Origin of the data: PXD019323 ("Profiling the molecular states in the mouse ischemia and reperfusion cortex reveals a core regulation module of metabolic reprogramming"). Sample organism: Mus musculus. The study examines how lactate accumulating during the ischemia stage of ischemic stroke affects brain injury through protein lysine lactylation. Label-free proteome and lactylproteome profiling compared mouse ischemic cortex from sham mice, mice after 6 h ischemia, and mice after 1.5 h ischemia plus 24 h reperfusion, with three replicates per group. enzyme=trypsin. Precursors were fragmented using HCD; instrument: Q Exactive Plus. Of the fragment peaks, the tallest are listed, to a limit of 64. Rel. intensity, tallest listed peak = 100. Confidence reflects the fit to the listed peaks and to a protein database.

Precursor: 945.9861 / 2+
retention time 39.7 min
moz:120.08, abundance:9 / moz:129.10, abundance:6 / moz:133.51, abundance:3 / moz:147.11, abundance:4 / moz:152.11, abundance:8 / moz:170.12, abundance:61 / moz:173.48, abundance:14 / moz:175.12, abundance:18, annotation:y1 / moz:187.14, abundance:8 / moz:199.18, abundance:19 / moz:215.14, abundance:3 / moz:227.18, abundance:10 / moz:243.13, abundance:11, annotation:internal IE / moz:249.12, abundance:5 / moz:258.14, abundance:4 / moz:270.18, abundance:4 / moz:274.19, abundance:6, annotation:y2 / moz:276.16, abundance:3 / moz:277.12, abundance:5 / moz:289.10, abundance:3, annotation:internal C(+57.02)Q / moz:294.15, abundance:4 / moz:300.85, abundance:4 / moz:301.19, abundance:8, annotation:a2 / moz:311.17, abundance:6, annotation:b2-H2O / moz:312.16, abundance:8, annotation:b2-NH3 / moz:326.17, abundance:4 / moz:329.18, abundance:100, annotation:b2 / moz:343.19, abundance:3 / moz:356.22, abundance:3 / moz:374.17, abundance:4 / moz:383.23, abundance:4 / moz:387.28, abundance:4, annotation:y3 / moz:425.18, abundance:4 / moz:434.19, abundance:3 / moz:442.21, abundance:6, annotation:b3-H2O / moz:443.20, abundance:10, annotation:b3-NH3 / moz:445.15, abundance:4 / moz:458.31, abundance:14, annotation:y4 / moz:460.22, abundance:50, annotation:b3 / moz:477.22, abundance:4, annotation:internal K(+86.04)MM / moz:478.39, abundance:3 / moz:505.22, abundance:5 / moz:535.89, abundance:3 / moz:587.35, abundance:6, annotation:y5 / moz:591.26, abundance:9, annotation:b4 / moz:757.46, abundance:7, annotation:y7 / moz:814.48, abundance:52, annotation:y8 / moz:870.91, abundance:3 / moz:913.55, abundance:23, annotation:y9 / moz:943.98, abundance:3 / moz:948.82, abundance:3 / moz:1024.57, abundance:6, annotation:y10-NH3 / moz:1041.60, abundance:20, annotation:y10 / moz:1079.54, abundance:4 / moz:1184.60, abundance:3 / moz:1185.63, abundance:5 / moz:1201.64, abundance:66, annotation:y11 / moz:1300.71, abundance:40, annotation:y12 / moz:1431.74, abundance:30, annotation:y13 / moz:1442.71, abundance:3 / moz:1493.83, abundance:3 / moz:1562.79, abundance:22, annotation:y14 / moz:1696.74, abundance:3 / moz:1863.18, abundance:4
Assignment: NK(+86.04)MMVC(+57.02)QVGGIEALVR (prob. 0.90)
Modifications: hydroxyisobutyrylation on K2 and carbamidomethylation on C6 | Formula: C79H139N23O24S3 | Monoisotopic mass: 1889.9525 Da | Backbone bonds with an ion: 13 of 15 | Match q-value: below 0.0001 | From protein: Catenin beta-1 (Ctnnb1, Q02248) | Species: Mus musculus